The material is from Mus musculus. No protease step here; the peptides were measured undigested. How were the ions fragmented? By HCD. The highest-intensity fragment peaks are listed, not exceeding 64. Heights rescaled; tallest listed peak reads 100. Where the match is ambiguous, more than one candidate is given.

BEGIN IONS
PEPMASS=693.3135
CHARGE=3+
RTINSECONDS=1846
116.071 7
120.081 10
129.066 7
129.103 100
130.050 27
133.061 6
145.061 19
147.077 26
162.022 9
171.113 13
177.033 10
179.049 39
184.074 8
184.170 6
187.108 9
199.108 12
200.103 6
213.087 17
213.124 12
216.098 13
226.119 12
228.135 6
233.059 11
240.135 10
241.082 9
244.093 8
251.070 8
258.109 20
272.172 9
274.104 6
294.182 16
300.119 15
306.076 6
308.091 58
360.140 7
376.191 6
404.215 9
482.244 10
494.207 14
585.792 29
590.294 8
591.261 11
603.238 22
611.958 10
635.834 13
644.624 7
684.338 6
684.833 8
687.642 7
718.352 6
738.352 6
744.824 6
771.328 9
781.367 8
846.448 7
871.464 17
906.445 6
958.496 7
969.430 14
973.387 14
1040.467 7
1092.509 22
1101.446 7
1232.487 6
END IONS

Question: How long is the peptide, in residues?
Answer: It contains 17 residues.

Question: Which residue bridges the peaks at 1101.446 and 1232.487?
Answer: Spacing 131.041 -> methionine (M), residue mass 131.040.

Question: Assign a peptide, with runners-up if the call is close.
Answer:
#1 [Acetyl]-SDSRDPASDQMKQWKEQ	almost certain

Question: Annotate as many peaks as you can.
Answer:
y1	147.08
y3	404.22
y4	590.29
y5	718.35
y6	846.45
y12++	738.35
y15+++	611.96
b1	130.05
b5	603.24
b7	771.33
b9	973.39
b10	1101.45
b11	1232.49
b13++	744.82
y1-H2O	129.07
y2-H2O	258.11
parent-NH3+++	687.64
int(ASD)	274.10